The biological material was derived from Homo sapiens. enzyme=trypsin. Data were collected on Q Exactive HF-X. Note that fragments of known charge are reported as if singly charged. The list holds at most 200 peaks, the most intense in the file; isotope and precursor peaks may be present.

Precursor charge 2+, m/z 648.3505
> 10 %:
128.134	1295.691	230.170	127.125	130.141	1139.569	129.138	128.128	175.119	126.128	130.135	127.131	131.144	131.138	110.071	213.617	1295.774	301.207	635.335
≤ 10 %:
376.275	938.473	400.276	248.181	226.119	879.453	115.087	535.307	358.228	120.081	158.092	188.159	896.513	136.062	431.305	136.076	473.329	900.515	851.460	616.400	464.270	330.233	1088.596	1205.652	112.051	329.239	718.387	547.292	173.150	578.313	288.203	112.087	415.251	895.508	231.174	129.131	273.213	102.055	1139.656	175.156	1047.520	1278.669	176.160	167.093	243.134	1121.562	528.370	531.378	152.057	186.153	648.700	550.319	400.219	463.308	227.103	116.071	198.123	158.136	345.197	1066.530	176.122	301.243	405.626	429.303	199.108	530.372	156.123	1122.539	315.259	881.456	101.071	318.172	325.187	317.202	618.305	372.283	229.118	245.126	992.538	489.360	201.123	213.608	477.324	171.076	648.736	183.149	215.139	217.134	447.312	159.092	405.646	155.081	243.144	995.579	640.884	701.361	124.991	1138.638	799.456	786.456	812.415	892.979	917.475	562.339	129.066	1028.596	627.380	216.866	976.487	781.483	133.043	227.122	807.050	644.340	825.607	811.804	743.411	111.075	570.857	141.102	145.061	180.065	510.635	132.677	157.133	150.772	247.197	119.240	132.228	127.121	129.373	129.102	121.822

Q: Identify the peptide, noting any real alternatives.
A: [+229.1629]-QGYGPFLER, probability 99%

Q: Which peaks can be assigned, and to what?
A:
101.071 imm Q
102.055 imm E
112.087 imm R-NH3
120.081 imm F
126.128 reporter ion
127.121 reporter ion
127.125 reporter ion
127.131 reporter ion
128.128 reporter ion
128.134 reporter ion
129.131 reporter ion
129.138 reporter ion
130.135 reporter ion
130.141 reporter ion
131.138 reporter ion
131.144 reporter ion
136.076 imm Y
158.092 y1-NH3+
175.119 y1+
176.122 y1+ isotope
230.170 intact tag
231.174 intact tag isotope
330.233 a1+
358.228 b1+
400.219 y3-NH3+
415.251 b2+
547.292 y4-NH3+
550.319 a3+
578.313 b3+
618.305 b4-NH3+
635.335 b4+
644.340 y5-NH3+
701.361 y6-NH3+
718.387 y6+
851.460 a6+
879.453 b6+
881.456 y7+
938.473 y8+
992.538 b7+
1295.691 p+

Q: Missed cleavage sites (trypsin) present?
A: None present.